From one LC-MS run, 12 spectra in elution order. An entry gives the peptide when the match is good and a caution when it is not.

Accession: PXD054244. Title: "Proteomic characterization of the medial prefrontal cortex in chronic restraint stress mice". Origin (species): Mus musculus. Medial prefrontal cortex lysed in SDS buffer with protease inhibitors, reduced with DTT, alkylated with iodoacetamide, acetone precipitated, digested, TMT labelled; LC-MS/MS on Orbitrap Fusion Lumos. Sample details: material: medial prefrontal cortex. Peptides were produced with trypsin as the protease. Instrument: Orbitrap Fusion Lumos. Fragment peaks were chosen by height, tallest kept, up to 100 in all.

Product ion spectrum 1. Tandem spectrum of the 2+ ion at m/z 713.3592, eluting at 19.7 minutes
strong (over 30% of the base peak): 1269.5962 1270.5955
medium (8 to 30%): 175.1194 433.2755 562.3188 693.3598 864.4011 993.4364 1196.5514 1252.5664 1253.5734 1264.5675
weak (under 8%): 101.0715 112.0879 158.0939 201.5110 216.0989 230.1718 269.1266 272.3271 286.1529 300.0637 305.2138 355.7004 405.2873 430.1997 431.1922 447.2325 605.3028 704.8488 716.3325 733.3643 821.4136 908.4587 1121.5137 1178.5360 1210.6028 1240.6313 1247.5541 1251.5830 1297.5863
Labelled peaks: 175.1194: y1 +R, 447.2325: y4 +GSQ, 605.3028: y6 +SA, 733.3643: y7 +Q, 864.4011: y8 +M, 993.4364: y9 +E, 433.2755: b1 +(tmtpro)-Q, 562.3188: b2 +E, 693.3598: b3 +M, 821.4136: b4 +Q, 908.4587: b5 +S, 158.0939: y1-NH3, 286.1529: y2-NH3, 430.1997: y4-NH3, 716.3325: y7-NH3, 704.8488: precursor-NH3 2+, 216.0989: internal SAG, 101.0715: imm(Q), 112.0879: imm(R-NH3), 305.2138: intact tag
Match: (tmtpro)-QEMQSAGSQR (0.99)
Precursor mass error: +2.5 ppm
Intensity explained: 33%
Species: Mus musculus

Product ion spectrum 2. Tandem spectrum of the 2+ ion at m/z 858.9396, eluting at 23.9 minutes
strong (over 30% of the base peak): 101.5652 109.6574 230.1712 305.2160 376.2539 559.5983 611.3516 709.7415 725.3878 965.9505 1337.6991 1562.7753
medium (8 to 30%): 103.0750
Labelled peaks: 611.3516: y2 +C(cam)K(tmtpro), 725.3878: y3 +N, 376.2539: b1 +(tmtpro)-A, 305.2160: intact tag
Match: (tmtpro)-AC(cam)NLNDNC(cam)K(tmtpro) (0.90)
Precursor mass error: +3.9 ppm
Intensity explained: 37%
Species: Mus musculus

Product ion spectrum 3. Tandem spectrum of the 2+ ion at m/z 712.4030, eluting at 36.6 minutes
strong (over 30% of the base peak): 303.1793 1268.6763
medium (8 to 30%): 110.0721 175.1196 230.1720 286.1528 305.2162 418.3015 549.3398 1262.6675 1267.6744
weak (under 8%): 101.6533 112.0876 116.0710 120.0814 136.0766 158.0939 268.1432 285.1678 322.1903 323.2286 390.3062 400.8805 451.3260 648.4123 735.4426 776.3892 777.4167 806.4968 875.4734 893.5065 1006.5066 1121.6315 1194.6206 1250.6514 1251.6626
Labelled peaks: 175.1196: y1 +R, 303.1793: y2 +Q, 776.3892: y7, 875.4734: y8 +V, 1006.5066: y9 +M, 418.3015: b1 +(tmtpro)-L, 549.3398: b2 +M, 648.4123: b3 +V, 735.4426: b4 +S, 893.5065: b6 +AS, 1121.6315: b8 +ID, 158.0939: y1-NH3, 285.1678: y2-H2O, 286.1528: y2-NH3, 390.3062: a1, 112.0876: imm(R-NH3), 305.2162: intact tag
Match: (tmtpro)-LMVSASIDQR (0.99)
Precursor mass error: +6.3 ppm
Intensity explained: 59%
Species: Mus musculus

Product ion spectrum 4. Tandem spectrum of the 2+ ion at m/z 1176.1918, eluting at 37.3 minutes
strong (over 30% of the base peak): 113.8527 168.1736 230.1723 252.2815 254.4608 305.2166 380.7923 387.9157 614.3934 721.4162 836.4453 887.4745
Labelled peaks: 614.3934: y2 +YK(tmtpro), 721.4162: b4, 836.4453: b5 +D, 305.2166: intact tag
Match: (tmtpro)-LTSDDVK(tmtpro)EQIYK(tmtpro) (0.90)
Precursor mass error: +5.3 ppm
Intensity explained: 39%
Species: Mus musculus

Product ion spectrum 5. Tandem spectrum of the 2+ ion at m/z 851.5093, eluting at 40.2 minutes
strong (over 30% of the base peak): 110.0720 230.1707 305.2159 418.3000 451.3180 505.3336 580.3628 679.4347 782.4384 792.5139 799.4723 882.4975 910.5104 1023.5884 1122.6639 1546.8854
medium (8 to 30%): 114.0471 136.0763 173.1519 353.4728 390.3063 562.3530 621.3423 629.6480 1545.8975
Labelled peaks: 451.3180: y1 +K(tmtpro), 580.3628: y2 +E, 679.4347: y3 +V, 792.5139: y4 +L, 418.3000: b1 +(tmtpro)-L, 505.3336: b2 +S, 782.4384: b4 +YN, 910.5104: b5 +Q, 1023.5884: b6 +L, 1122.6639: b7 +V, 562.3530: y2-H2O, 390.3063: a1, 136.0763: imm(Y), 305.2159: intact tag
Match: (tmtpro)-LSYNQLVEK(tmtpro) (0.99)
Precursor mass error: +4.8 ppm
Intensity explained: 68%
Species: Mus musculus

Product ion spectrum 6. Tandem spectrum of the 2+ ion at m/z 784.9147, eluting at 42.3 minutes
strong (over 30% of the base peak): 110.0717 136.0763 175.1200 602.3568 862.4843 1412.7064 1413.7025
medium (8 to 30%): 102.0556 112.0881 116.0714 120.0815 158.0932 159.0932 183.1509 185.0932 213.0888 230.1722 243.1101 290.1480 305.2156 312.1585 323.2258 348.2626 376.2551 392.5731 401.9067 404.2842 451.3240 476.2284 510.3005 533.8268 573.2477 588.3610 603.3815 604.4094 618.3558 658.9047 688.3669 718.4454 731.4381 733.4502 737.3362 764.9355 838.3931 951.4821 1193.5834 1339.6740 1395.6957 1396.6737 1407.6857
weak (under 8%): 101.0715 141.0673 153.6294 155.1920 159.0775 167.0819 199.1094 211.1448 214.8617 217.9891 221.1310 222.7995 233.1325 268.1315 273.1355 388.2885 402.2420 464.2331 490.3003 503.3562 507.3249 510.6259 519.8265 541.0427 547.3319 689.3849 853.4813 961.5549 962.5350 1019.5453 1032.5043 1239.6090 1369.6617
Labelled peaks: 175.1200: y1 +R, 290.1480: y2 +D, 476.2284: y3 +W, 737.3362: y5 +FN, 838.3931: y6 +T, 951.4821: y7 +I, 1193.5834: y9 +NQ, 376.2551: b1 +(tmtpro)-A, 490.3003: b2 +N, 618.3558: b3 +Q, 731.4381: b4 +I, 158.0932: y1-NH3, 573.2477: y4-NH3, 961.5549: b6-H2O, 962.5350: b6-NH3, 348.2626: a1, 101.0715: imm(Q), 112.0881: imm(R-NH3), 120.0815: imm(F), 159.0932: imm(W), 305.2156: intact tag
Match: (tmtpro)-ANQITFNWDR (0.99)
Precursor mass error: +5.1 ppm
Intensity explained: 26%

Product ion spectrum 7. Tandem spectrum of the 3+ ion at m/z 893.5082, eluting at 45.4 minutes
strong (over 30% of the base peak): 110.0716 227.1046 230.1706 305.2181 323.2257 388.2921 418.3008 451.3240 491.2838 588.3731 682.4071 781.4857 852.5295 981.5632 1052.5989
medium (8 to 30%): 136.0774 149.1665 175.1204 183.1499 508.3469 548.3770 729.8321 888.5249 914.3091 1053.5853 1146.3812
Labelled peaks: 451.3240: y1 +K(tmtpro), 588.3731: y2 +H, 888.5249: y5 +SNV, 418.3008: b1 +(tmtpro)-L, 682.4071: b3 +TY, 781.4857: b4 +V, 852.5295: b5 +A, 981.5632: b6 +E, 1052.5989: b7 +A, 227.1046: internal PE, 110.0716: imm(H), 136.0774: imm(Y), 305.2181: intact tag
Match: (tmtpro)-LTYVAEAPELTQGLSNVHK(tmtpro) (0.99)
Precursor mass error: +3.4 ppm
Intensity explained: 63%
Species: Mus musculus

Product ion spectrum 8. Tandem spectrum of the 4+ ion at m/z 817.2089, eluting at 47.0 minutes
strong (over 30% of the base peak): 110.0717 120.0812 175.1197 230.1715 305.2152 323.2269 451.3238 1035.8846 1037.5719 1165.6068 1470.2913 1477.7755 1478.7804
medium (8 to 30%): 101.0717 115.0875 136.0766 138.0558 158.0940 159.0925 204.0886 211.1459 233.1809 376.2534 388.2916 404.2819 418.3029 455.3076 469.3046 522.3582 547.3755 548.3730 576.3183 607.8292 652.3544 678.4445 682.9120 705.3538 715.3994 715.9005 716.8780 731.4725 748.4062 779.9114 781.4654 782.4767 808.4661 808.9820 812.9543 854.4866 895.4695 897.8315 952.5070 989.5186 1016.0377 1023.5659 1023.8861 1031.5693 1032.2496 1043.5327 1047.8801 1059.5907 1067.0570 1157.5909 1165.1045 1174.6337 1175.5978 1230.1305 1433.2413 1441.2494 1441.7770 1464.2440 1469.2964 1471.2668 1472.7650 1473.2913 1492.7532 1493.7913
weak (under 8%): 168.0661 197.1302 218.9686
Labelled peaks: 175.1197: y1 +R, 576.3183: y6, 705.3538: y7 +E, 1059.5907: y10 +QLL, 715.3994: y13 2+ +VRD, 779.9114: y14 2+ +E, 1165.1045: y21 2+, 376.2534: b1 +(tmtpro)-A, 469.3046: b3 2+ +K(tmtpro)E, 682.9120: b7 2+, 854.4866: b10 2+ +ITE, 158.0940: y1-NH3, 1157.5909: y11-NH3, 781.4654: b9-NH3 2+, 812.9543: precursor-NH3 4+, 101.0717: imm(Q), 305.2152: intact tag, 715.9005: y13 2+ isotope
Match: (tmtpro)-AK(tmtpro)EPTTQITEEVRDQLLEASAATR (0.90)
Precursor mass error: +7.8 ppm
Intensity explained: 24%
Species: Mus musculus

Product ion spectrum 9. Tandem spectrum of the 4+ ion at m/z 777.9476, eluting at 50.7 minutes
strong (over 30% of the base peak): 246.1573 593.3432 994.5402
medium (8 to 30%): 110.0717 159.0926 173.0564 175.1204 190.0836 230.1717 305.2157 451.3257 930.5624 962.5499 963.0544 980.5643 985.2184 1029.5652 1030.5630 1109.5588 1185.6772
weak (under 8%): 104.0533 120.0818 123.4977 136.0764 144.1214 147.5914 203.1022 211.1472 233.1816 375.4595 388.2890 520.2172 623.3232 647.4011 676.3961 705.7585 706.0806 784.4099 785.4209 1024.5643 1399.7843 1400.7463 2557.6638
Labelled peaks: 175.1204: y1 +R, 246.1573: y2 +A, 784.4099: y6, 994.5402: y8 +PL, 1109.5588: y9 +D, 962.5499: y14 2+, 1185.6772: b5, 593.3432: b5 2+, 705.7585: b11 3+, 211.1472: internal PL, 930.5624: internal PSVVK(tmtpro)D, 120.0818: imm(F), 136.0764: imm(Y), 305.2157: intact tag, 963.0544: y14 2+ isotope
Match: (tmtpro)-K(tmtpro)EGFDPSVVK(tmtpro)DPLFYLDAR (0.90)
Precursor mass error: +4.4 ppm
Intensity explained: 58%
Species: Mus musculus

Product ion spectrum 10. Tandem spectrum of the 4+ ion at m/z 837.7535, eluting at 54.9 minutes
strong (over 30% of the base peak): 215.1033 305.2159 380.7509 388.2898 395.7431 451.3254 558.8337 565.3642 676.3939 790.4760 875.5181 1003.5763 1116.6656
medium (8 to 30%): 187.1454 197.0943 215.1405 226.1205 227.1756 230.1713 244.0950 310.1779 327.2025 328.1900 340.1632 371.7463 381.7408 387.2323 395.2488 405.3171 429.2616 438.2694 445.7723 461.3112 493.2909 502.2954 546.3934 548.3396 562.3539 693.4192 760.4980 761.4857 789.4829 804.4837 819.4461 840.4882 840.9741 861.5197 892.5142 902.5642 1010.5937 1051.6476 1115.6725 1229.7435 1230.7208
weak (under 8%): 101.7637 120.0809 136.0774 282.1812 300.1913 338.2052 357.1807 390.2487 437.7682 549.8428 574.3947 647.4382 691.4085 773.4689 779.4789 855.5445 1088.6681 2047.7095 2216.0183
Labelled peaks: 451.3254: y1 +K(tmtpro), 565.3642: y2 +N, 693.4192: y3 +Q, 790.4760: y4 +P, 395.7431: y4 2+, 861.5197: y5 +A, 840.4882: y9 2+, 1010.5937: y12 2+ +NLL, 215.1033: b2 +(ac)-AT, 328.1900: b3 +L, 760.4980: b4 +K(tmtpro), 380.7509: b4 2+, 875.5181: b5 +D, 438.2694: b5 2+, 1003.5763: b6 +Q, 502.2954: b6 2+, 1116.6656: b7 +L, 558.8337: b7 2+, 1229.7435: b8 +I, 1115.6725: b14 2+, 548.3396: y2-NH3, 676.3939: y3-NH3, 387.2323: y4-NH3 2+, 197.0943: b2-H2O, 310.1779: b3-H2O, 371.7463: b4-H2O 2+, 429.2616: b5-H2O 2+, 493.2909: b6-H2O 2+, 300.1913: a3, 1088.6681: a7, 187.1454: internal TL-CO, 215.1405: internal TL, 226.1205: internal PQ, 227.1756: internal LI, 244.0950: internal DQ, 327.2025: internal IVN, 340.1632: internal PQN, 357.1807: internal DQL, 546.3934: internal LK(tmtpro), 562.3539: internal K(tmtpro)E, 789.4829: internal LK(tmtpro)DQ, 804.4837: internal LK(tmtpro)EE, 305.2159: intact tag
Match: (ac)-ATLK(tmtpro)DQLIVNLLK(tmtpro)EEQAPQNK(tmtpro) (0.99)
Precursor mass error: +6.1 ppm
Intensity explained: 75%
Species: Mus musculus

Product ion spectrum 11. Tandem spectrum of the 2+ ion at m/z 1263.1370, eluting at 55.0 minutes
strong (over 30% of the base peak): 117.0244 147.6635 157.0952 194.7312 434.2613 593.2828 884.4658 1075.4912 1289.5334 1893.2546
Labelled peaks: 1075.4912: y9, 434.2613: b1 +(tmtpro)-E, 884.4658: b5
Match: (tmtpro)-ESLYSQLPIDSFTMPSYSR (0.60)

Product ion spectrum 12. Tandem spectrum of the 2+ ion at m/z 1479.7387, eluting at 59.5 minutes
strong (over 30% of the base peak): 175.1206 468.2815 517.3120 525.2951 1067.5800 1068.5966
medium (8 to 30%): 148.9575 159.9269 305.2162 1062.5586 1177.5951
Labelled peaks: 175.1206: y1 +R, 517.3120: y5, 1062.5586: y10, 1177.5951: y11 +D, 468.2815: b1 +(tmtpro)-Y, 525.2951: b2 +G, 1067.5800: b7, 305.2162: intact tag
Match: (tmtpro)-YGISNLDAAIEGASDDMTVVDAASLR (0.90)
Precursor mass error: +0.5 ppm
Intensity explained: 83%
Species: Mus musculus